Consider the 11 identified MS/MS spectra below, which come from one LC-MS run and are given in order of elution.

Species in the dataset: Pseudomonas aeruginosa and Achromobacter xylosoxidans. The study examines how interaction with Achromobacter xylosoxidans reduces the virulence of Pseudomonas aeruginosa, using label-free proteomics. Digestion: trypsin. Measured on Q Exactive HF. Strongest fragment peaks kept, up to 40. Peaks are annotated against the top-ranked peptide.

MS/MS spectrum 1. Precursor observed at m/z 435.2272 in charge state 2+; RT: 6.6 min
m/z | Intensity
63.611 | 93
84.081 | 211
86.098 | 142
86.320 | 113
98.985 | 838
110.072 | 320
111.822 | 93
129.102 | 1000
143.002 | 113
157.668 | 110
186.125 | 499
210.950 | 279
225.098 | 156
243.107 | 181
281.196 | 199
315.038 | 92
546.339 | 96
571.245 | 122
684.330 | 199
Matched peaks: 84.081 immonium K-NH3, 86.098 immonium L/I, 110.072 immonium H, 186.125 b2, 225.098 y2-H2O, 243.107 y2, 281.196 b3-H2O, 571.245 y5, 684.330 y6
Top hit: GKLNVDHS
Confidence: 0.90
Modified residues: none
Theoretical neutral mass: 868.4403 Da
Precursor error: -0.5 ppm
Precursor neutral mass: 868.440 Da
Residues whose order the peaks leave open: G1-K2, N4-D6, H7-S8

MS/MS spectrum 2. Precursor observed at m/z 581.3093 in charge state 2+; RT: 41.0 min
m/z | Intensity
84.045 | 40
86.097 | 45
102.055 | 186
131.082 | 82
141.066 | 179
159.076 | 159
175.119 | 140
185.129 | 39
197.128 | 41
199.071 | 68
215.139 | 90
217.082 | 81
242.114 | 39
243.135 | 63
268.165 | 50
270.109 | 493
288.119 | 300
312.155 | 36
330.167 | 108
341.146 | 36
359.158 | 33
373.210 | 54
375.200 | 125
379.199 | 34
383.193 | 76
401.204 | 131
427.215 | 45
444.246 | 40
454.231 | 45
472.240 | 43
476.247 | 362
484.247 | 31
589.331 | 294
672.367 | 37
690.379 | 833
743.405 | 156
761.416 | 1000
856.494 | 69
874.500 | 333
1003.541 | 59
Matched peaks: 84.045 immonium E-H2O, 86.097 immonium L/I, 102.055 immonium E, 131.082 a2, 141.066 b2-H2O, 159.076 b2, 175.119 y1, 185.129 internal-LA, 197.128 internal-TL-H2O, 199.071 internal-SE-H2O, 215.139 internal-TL, 217.082 internal-SE, 243.135 internal-EL, 270.109 b3-H2O, 288.119 b3, 312.155 internal-SEL-H2O, 330.167 internal-SEL, 373.210 a4, 375.200 y3, 383.193 b4-H2O, 401.204 b4, 444.246 a5, 454.231 b5-H2O, 472.240 b5, 476.247 y4, 589.331 y5, 672.367 y6-H2O, 690.379 y6, 743.405 y7-H2O, 761.416 y7, 856.494 y8-H2O, 874.500 y8, 1003.541 y9
Top hit: ASELATLTAER
Confidence: 0.99
Modified residues: none
Theoretical neutral mass: 1160.6037 Da
Precursor error: +0.3 ppm
Protein: Exoenzyme T (exoT, Q9I788)
Precursor neutral mass: 1160.604 Da
Residues whose order the peaks leave open: A1-S2, A9-E10

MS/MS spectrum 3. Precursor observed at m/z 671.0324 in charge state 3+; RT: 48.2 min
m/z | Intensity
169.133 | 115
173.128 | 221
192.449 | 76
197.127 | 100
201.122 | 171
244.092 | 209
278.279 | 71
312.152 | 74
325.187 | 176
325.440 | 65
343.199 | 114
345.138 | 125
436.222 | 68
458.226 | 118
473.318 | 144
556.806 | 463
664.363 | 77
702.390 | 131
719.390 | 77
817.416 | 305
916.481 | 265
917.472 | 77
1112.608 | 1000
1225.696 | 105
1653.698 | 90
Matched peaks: 169.133 internal-PV-CO, 173.128 a2, 197.127 internal-PV, 201.122 b2, 244.092 internal-DQ, 325.187 internal-LQT-H2O, 343.199 internal-LQT, 345.138 internal-TDQ, 458.226 internal-TDQL, 473.318 y4, 556.806 y10²⁺, 702.390 y6, 719.390 y13-NH3²⁺, 817.416 y7, 916.481 y8, 1112.608 y10, 1225.696 y11
Top hit: VTDQLQTLPVVDNDKVAR
Confidence: 0.90
Modified residues: none
Theoretical neutral mass: 2010.0746 Da
Precursor error: +0.4 ppm
Protein: Negative regulator of flagellin synthesis (flgM, G3XCL4)
Precursor neutral mass: 2010.075 Da
Residues whose order the peaks leave open: V1-T2, D3-T7, P9-V10, N13-D14, K15-R18

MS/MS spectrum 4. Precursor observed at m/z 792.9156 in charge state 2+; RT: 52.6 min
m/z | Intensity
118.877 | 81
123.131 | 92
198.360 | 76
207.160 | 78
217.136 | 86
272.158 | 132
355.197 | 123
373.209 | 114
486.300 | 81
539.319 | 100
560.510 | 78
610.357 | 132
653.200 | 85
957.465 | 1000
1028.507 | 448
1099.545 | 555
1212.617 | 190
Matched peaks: 272.158 b3, 355.197 b4-H2O, 373.209 b4, 486.300 b5, 539.319 b6-H2O, 610.357 b7-H2O, 957.465 y9, 1028.507 y10, 1099.545 y11, 1212.617 y12
Top hit: TGLTLAAPEAAGEVER
Confidence: 0.90
Modified residues: none
Theoretical neutral mass: 1583.8155 Da
Precursor error: +0.7 ppm
Protein: Exotoxin A (eta, P11439)
Precursor neutral mass: 1583.817 Da
Residues whose order the peaks leave open: T1-L3, P8-R16

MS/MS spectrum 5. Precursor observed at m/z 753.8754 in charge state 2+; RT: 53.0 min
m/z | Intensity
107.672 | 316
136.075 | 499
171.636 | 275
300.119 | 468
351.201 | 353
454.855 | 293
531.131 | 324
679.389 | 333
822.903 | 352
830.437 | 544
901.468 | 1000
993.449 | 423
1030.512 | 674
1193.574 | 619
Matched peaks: 136.075 immonium Y, 830.437 y7, 901.468 y8, 1030.512 y9, 1193.574 y10
Top hit: EALYEAQDAVLER
Confidence: 0.90
Modified residues: none
Theoretical neutral mass: 1505.7362 Da
Precursor error: +0.0 ppm
Precursor neutral mass: 1505.736 Da
Residues whose order the peaks leave open: E1-L3, Q7-R13

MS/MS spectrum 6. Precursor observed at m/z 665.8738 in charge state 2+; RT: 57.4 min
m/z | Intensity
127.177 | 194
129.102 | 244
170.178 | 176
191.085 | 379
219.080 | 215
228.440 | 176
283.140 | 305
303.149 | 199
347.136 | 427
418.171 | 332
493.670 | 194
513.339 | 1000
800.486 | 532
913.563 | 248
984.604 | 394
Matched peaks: 129.102 y1-H2O, 191.085 a2, 219.080 b2, 283.140 b3-CH4SO, 347.136 b3, 418.171 b4, 513.339 y5, 800.486 y8, 913.563 y9, 984.604 y10
Top hit: M[Oxidation]AQALSSLPGLVK
Confidence: 0.90
Modified residues: oxidation on M1
Theoretical neutral mass: 1329.7326 Da
Precursor error: +0.3 ppm
Protein: A-type flagellar hook-associated protein 2 (fliD, O33421)
Precursor neutral mass: 1329.733 Da
Residues whose order the peaks leave open: M1-A2, S6-L8, P9-K13

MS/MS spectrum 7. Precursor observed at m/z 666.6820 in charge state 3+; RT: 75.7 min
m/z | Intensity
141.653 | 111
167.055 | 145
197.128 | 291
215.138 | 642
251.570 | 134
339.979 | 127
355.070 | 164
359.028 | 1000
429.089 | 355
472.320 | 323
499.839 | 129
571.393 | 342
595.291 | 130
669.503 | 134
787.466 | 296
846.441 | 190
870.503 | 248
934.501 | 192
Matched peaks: 215.138 a2, 472.320 y4, 571.393 y5, 787.466 y7, 870.503 y8-CH4SO, 934.501 y8
Top hit: EITDQLHQVM[Oxidation]SEVALLR
Confidence: 0.90
Modified residues: oxidation on M10
Theoretical neutral mass: 1997.0252 Da
Precursor error: -0.5 ppm
Protein: Secreted exoenzyme S (exoS, G3XDA1)
Precursor neutral mass: 1997.024 Da
Residues whose order the peaks leave open: E1-V9, S11-E12, A14-R17

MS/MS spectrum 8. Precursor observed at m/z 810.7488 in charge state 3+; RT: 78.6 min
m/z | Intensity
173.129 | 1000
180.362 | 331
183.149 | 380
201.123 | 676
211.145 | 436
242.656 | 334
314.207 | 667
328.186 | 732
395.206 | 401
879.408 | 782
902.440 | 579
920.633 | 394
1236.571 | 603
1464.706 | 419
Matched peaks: 173.129 a2, 183.149 internal-PI-CO, 201.123 b2, 211.145 internal-PI, 314.207 b3, 328.186 internal-IVD, 395.206 y3, 879.408 y7, 902.440 y16²⁺, 1236.571 y11, 1464.706 y13
Top hit: SLIVDVPIELDNGSVAHFEGYR
Confidence: 0.90
Modified residues: none
Theoretical neutral mass: 2429.2227 Da
Precursor error: +0.8 ppm
Precursor neutral mass: 2429.225 Da
Residues whose order the peaks leave open: S1-L2, V4-V6, P7-E9, L10-D11, N12-V15, A16-E19, G20-R22

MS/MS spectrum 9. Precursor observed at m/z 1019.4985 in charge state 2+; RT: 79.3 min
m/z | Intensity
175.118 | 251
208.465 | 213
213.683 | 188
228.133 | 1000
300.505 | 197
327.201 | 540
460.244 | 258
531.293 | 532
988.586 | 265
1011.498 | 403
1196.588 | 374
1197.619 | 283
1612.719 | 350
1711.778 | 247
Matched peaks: 175.118 y1, 228.133 b2, 327.201 b3, 460.244 y4, 531.293 y5, 1196.588 y11, 1612.719 y15, 1711.778 y16
Top hit: LNVVDADDGQSFFVAVADR
Confidence: 0.90
Modified residues: none
Theoretical neutral mass: 2036.9803 Da
Precursor error: +1.0 ppm
Protein: Retention module-containing protein (O9570_31000, A0A9X3L4W4)
Precursor neutral mass: 2036.982 Da
Residues whose order the peaks leave open: L1-N2, D5-D8, G9-V14, V16-D18

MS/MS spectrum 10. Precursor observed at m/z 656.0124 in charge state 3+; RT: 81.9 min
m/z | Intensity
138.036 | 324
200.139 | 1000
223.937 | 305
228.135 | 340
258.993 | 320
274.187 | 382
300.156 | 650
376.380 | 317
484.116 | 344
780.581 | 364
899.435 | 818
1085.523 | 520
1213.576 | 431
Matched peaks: 200.139 a2, 228.135 b2, 274.187 y2, 300.156 internal-GIE, 899.435 y7, 1085.523 y8, 1213.576 y10
Top hit: NIGIELLGAWPFEHDVR
Confidence: 0.90
Modified residues: none
Theoretical neutral mass: 1965.0108 Da
Precursor error: +2.3 ppm
Protein: Outer membrane beta-barrel protein (O9570_24840, A0A0D6FH16)
Precursor neutral mass: 1965.015 Da
Residues whose order the peaks leave open: N1-I2, G3-L7, G8-A9, P11-D15, V16-R17

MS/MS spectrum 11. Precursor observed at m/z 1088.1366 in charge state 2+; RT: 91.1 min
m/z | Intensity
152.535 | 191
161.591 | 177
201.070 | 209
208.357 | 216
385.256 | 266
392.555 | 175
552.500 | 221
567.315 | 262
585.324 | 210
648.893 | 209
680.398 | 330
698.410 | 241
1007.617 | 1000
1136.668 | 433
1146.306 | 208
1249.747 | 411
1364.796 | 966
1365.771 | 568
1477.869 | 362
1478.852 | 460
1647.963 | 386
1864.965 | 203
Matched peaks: 385.256 y3, 567.315 b6-H2O, 585.324 b6, 680.398 b7-H2O, 698.410 b7, 1007.617 y9, 1136.668 y10, 1249.747 y11, 1364.796 y12, 1477.869 y13, 1647.963 y15
Top hit: LATELGLIDLEPLEIAVIPR
Confidence: 0.90
Modified residues: none
Theoretical neutral mass: 2174.2562 Da
Precursor error: +1.1 ppm
Protein: Homogentisate 1,2-dioxygenase (hmgA, A0A0X8P2B5)
Precursor neutral mass: 2174.259 Da
Residues whose order the peaks leave open: L1-L5, P12-V17, I18-R20